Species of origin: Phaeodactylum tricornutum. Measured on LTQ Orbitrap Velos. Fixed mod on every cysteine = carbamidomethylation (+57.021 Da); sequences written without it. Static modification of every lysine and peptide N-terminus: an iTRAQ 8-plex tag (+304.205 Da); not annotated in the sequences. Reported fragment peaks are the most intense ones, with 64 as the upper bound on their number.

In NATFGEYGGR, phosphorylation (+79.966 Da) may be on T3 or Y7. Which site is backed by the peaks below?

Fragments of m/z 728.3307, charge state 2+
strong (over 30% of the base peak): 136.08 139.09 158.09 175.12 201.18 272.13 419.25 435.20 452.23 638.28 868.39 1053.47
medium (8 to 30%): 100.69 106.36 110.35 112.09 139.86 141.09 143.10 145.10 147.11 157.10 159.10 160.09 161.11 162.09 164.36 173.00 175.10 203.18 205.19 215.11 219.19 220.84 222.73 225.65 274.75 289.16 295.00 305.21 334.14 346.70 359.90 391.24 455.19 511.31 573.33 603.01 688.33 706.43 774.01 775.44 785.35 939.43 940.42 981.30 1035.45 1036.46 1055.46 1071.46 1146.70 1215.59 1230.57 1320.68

The modification is located at T3, i.e. NAT(ph)FGEYGGR. When tested against y4 at 452.23, y6 at 638.28 and y7 at 785.35, the placement at T3 holds and the placement at Y7 does not.

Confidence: firm
Annotation:
  175.12 y1
  289.16 y3
  452.23 y4
  638.28 y6
  785.35 y7
  419.25 b1
  158.09 y1-NH3
  215.11 y2-NH3
  272.13 y3-NH3
  435.20 y4-NH3
  868.39 y8-H3PO4
  939.43 y9-H3PO4
  573.33 b3-H3PO4
  334.14 FGE internal
  112.09 imm R-NH3
  136.08 imm Y
  305.21 whole tag
  940.42 y9-H3PO4 13C